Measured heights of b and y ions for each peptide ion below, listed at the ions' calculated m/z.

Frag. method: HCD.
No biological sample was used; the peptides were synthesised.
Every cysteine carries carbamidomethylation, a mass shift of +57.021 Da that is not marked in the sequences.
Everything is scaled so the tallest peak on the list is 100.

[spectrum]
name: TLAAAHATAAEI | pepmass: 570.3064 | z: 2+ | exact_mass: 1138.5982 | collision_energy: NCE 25
132.102/71 <y1>
215.139/77 <b2>
261.145/22 <y2>
286.176/16 <b3>
332.182/8 <y3>
357.213/4 <b4>
369.201/3 <b8++>
403.219/3 <y4>
404.719/11 <b9++>
428.250/2 <b5>
440.238/21 <b10++>
463.241/1 <y10++>
504.266/1 <y5>
504.759/32 <b11++>
565.309/7 <b6>
575.304/1 <y6>
636.346/12 <b7>
712.362/3 <y7>
737.394/19 <b8>
783.400/6 <y8>
808.431/35 <b9>
854.437/12 <y9>
879.468/86 <b10>
925.474/62 <y10>
1008.511/100 <b11>
1038.558/1 <y11>

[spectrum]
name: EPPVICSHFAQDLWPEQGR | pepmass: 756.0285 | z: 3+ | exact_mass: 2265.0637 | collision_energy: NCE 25
175.119/1 <y1>
227.103/5 <b2>
232.140/2 <y2>
293.651/19 <y5++>
324.155/1 <b3>
360.199/5 <y3>
386.690/7 <y6++>
423.224/1 <b4>
460.718/1 <b8++>
489.242/3 <y4>
536.308/1 <b5>
564.775/1 <y9++>
569.771/1 <b10++>
586.294/100 <y5>
633.800/1 <b11++>
691.314/1 <b12++>
696.339/1 <b6>
742.357/2 <y12++>
747.856/2 <b13++>
772.374/27 <y6>
785.873/3 <y13++>
840.896/1 <b14++>
865.889/19 <y14++>
885.458/6 <y7>
920.429/1 <b8>
922.431/15 <y15++>
971.965/4 <y16++>
1000.485/7 <y8>
1020.491/32 <y17++>
1128.543/3 <y9>
1138.535/1 <b10>
1199.580/3 <y10>
1346.649/2 <y11>
1483.708/1 <y12>
1494.705/1 <b13>
1570.740/1 <y13>
1680.784/1 <b14>

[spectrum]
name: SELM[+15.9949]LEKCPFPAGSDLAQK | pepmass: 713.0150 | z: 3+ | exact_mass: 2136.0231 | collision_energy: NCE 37
147.113/38 <y1>
217.082/65 <b2>
275.171/12 <y2>
330.166/27 <b3>
346.208/14 <y3>
443.735/17 <y9++>
459.293/20 <y4>
477.201/22 <b4>
574.320/11 <y5>
590.285/11 <b5>
718.373/41 <y7>
789.410/44 <y8>
847.423/9 <b7>
886.463/100 <y9>
1007.454/23 <b8>

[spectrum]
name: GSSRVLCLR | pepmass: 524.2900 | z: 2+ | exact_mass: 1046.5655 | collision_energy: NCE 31
145.061/17 <b2>
175.119/97 <y1>
288.203/21 <y2>
380.692/20 <b7++>
388.194/34 <b4>
448.234/50 <y3>
452.263/15 <y7++>
487.262/27 <b5>
561.318/87 <y4>
600.346/46 <b6>
660.386/100 <y5>
760.377/55 <b7>
873.461/51 <b8>

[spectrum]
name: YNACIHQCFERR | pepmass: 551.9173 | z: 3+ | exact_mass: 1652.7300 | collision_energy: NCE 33
166.114/2 <y2++>
175.119/12 <y1>
278.114/22 <b2>
331.220/5 <y2>
349.151/9 <b3>
384.185/1 <y5++>
448.214/6 <y6++>
509.181/1 <b4>
516.743/29 <y7++>
573.285/27 <y8++>
653.301/40 <y9++>
688.819/100 <y10++>
745.841/70 <y11++>
767.362/1 <y5>
1032.479/1 <y7>

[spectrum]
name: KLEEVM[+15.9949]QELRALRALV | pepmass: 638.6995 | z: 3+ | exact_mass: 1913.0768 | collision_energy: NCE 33
118.086/9 <y1>
231.170/3 <y2>
242.186/15 <b2>
371.229/7 <b3>
456.311/32 <y8++>
458.309/2 <y4>
500.271/4 <b4>
520.832/2 <y9++>
584.862/4 <y10++>
599.340/6 <b5>
642.430/3 <y6>
658.379/14 <y11++>
707.914/18 <y12++>
746.375/2 <b6>
772.435/28 <y13++>
836.956/100 <y14++>
842.464/3 <b14++>
893.498/76 <y15++>
899.006/4 <b15++>

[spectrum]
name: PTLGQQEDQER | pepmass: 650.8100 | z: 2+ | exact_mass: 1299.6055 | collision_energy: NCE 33
175.119/26 <y1>
199.108/59 <b2>
312.192/8 <b3>
432.220/24 <y3>
547.247/28 <y4>
676.290/22 <y5>
804.348/45 <y6>
869.400/11 <b8>
932.407/21 <y7>
989.428/100 <y8>
1102.512/59 <y9>
1203.560/32 <y10>

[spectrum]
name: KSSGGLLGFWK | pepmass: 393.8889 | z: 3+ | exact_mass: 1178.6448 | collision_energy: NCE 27
147.113/6 <y1>
216.134/1 <b2>
240.634/2 <y3++>
269.145/2 <y4++>
325.687/8 <y5++>
333.192/27 <y2>
360.188/1 <b4>
417.209/32 <b5>
480.261/10 <y3>
530.293/90 <b6>
537.282/100 <y4>
643.377/2 <b7>
650.366/22 <y5>
700.399/1 <b8>

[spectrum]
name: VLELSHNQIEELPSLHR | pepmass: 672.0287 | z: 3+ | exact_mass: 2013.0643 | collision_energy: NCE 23
175.119/2 <y1>
213.160/13 <b2>
305.177/36 <y5++>
312.178/2 <y2>
342.202/7 <b3>
361.719/9 <y6++>
461.243/12 <b8++>
490.762/2 <y8++>
512.294/3 <y4>
517.785/9 <b9++>
582.306/17 <b10++>
609.347/100 <y5>
646.828/64 <b11++>
668.354/2 <y11++>
703.370/9 <b12++>
722.431/9 <y6>
736.884/7 <y12++>
780.400/15 <y13++>
836.942/11 <y14++>
851.473/14 <y7>
901.463/61 <y15++>
921.479/15 <b8>
958.005/11 <y16++>
980.516/17 <y8>
1034.563/9 <b9>
1163.605/5 <b10>
1292.648/21 <b11>
1405.732/13 <b12>

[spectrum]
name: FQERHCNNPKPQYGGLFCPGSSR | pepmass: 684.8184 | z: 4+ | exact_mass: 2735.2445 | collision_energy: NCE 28
175.119/2 <y1>
252.132/18 <y5++>
262.151/1 <y2>
276.134/2 <b2>
332.148/12 <y6++>
349.183/2 <y3>
349.672/1 <b5++>
405.177/1 <b3>
405.682/3 <y7++>
406.204/9 <y4>
429.687/1 <b6++>
462.224/1 <y8++>
486.709/2 <b7++>
503.257/100 <y5>
543.730/6 <b8++>
561.278/2 <b4>
567.263/1 <b13+++>
586.271/1 <b14+++>
588.954/1 <y16+++>
600.777/1 <y11++>
605.278/6 <b15+++>
642.972/11 <b16+++>
656.304/2 <b10++>
663.288/32 <y6>
680.312/2 <y18+++>
691.995/6 <b17+++>
698.337/4 <b5>
704.831/1 <b11++>
713.333/2 <y13++>
745.339/1 <b18+++>
768.860/3 <b12++>
778.032/1 <y20+++>
810.356/20 <y7>
821.046/3 <y21+++>
825.906/1 <y15++>
850.392/3 <b13++>
863.733/1 <y22+++>
878.902/3 <b14++>
882.928/1 <y16++>
907.413/26 <b15++>
923.440/1 <y8>
939.949/1 <y17++>
963.955/40 <b16++>
972.410/1 <b7>
980.462/2 <y9>
1019.965/1 <y18++>
1037.483/24 <y10>
1037.489/24 <b17++>
1086.453/4 <b8>
1117.505/4 <b18++>
1183.506/1 <b9>
1200.547/2 <y11>
1311.601/2 <b10>
1425.658/1 <y13>

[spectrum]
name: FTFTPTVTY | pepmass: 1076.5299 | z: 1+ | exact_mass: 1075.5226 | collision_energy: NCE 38
182.081/12 <y1>
249.123/100 <b2>
283.129/44 <y2>
382.197/4 <y3>
396.192/6 <b3>
483.245/2 <y4>
497.239/10 <b4>
580.298/9 <y5>
594.292/1 <b5>
681.345/1 <y6>
794.408/1 <b7>

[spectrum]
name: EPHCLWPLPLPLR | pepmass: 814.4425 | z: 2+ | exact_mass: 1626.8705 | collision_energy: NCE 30
175.119/10 <y1>
364.162/12 <b3>
385.256/14 <y3>
524.192/4 <b4>
595.393/35 <y5>
637.276/5 <b5>
670.845/6 <b11++>
701.395/100 <y11++>
708.477/5 <y6>
749.921/17 <y12++>
991.609/67 <y8>
1104.693/34 <y9>
1264.724/39 <y10>

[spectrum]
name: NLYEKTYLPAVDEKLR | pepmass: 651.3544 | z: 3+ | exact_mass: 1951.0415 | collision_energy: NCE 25
175.119/6 <y1>
228.134/17 <b2>
273.174/3 <y4++>
288.203/3 <y2>
330.687/4 <y5++>
380.222/8 <y6++>
391.198/8 <b3>
415.740/1 <y7++>
416.298/3 <y3>
456.727/2 <b7++>
464.267/100 <y8++>
513.269/5 <b8++>
520.240/6 <b4>
520.809/8 <y9++>
545.341/7 <y4>
561.795/5 <b9++>
597.314/3 <b10++>
602.340/3 <y10++>
646.848/1 <b11++>
648.335/4 <b5>
652.864/8 <y11++>
660.367/26 <y5>
716.912/13 <y12++>
749.383/4 <b6>
759.436/17 <y6>
781.433/15 <y13++>
830.473/10 <y7>
862.965/47 <y14++>
889.472/2 <b15++>
912.446/15 <b7>
927.526/50 <y8>
1025.530/25 <b8>
1040.610/3 <y9>
1193.620/4 <b10>
1203.673/2 <y10>
1292.688/1 <b11>
1304.721/1 <y11>

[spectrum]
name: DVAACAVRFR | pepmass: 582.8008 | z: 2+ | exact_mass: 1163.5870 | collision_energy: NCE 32
175.119/26 <y1>
215.103/30 <b2>
286.140/24 <b3>
322.187/7 <y2>
324.701/2 <y5++>
357.177/6 <b4>
404.716/4 <y6++>
440.235/12 <y7++>
475.753/26 <y8++>
478.288/3 <y3>
525.287/100 <y9++>
577.357/4 <y4>
588.245/2 <b6>
648.394/4 <y5>
808.425/9 <y6>
843.414/8 <b8>
879.462/6 <y7>
950.499/6 <y8>
990.483/7 <b9>